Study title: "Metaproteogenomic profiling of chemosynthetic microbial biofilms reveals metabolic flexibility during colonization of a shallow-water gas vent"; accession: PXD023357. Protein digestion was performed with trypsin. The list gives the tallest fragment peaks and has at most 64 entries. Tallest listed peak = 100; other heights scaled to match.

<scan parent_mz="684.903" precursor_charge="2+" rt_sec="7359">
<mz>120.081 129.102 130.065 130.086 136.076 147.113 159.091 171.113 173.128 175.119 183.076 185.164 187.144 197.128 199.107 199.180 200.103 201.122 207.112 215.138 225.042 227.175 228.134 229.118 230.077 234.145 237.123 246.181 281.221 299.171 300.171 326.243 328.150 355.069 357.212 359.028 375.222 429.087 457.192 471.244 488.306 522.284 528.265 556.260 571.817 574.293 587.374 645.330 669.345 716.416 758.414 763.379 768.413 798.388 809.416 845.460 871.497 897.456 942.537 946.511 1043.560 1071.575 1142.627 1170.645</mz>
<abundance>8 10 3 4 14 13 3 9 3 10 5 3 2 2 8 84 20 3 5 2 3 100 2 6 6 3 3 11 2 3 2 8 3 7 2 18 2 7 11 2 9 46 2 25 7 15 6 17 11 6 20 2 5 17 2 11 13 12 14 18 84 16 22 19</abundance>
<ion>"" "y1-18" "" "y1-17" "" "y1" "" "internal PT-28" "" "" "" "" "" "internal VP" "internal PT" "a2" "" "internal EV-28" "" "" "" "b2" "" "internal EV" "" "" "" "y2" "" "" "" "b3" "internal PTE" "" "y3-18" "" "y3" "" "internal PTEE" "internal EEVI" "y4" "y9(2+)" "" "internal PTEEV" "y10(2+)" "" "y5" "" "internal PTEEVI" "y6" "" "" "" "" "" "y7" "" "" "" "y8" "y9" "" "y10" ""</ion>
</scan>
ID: IIVPTEEVIEVK 50% or ILVPTEEVIEVK 50%
I/L variants: identical fragment masses.